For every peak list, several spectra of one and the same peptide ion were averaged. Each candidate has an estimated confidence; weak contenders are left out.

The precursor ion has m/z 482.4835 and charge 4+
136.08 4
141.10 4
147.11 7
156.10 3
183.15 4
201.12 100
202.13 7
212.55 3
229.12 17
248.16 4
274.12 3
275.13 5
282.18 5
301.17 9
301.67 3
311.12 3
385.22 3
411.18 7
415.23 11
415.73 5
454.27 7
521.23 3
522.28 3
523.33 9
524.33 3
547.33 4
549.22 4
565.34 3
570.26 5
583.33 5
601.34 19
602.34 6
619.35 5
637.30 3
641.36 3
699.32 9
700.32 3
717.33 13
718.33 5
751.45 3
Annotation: 717.33 is y5, 415.23 is b7-H2O(2+), 699.32 is y5-H2O, 411.18 is b3-H2O, 147.11 is y1, 718.33 is y5+i, 248.16 is y2, 136.08 is Imm-Y, 274.12 is b2-H2O, 385.22 is y3
What it could be:
1. QYHHPLAIHLDH(+79.97)HTK, probability 99%
PTMs: phosphorylation on H12
Monoisotopic mass: 1925.9050 Da
Organism: Escherichia coli

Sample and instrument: Biological source: Escherichia coli. The experiment used HCD for fragmentation. MS2 resolution: low (0.5 m/z tolerance).